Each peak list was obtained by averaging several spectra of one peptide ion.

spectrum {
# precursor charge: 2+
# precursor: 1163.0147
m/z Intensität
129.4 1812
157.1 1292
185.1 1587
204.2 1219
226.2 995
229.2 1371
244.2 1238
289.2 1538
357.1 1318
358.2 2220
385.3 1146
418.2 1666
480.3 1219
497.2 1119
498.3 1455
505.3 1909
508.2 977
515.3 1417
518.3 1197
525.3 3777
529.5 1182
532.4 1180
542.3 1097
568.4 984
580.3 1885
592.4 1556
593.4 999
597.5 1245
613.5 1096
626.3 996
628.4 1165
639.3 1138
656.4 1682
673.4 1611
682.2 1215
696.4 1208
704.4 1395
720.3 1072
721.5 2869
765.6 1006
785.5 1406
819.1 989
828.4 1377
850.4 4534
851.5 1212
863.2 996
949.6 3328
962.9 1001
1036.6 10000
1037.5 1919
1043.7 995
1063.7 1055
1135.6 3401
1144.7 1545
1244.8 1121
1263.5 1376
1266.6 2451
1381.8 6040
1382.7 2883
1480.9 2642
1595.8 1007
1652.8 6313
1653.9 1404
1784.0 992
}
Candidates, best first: {"ALENNMGDVDMVSVEESSEAAK": "99%"}
Mods: none; Molecular formula: C93H153N25O40S2; Calculated monoisotopic mass: 2324.0148 Da; Cleavages seen: 16 of 21; Residues whose order the peaks leave open: A1-L2, E3-N5, A20-K22
Interpreted peaks:
mz,ion
157.1,a2
185.1,b2
289.2,y3
418.2,y4
505.3,y5
525.3,b5-NH3
542.3,b5
568.4,y11²⁺
592.4,y6
656.4,b6-NH3
673.4,b6
704.4,y7-NH3
721.5,y7
828.4,b8-NH3
850.4,y8
851.5,y8 13C
949.6,y9
1036.6,y10
1037.5,y10 13C
1135.6,y11
1266.6,y12
1381.8,y13
1382.7,y13 13C
1480.9,y14
1595.8,y15
1652.8,y16
1653.9,y16 13C
1784.0,y17

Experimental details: organism=Zea mays. Ions fragmented via HCD. Expect fragment mass errors of up to 0.5 m/z.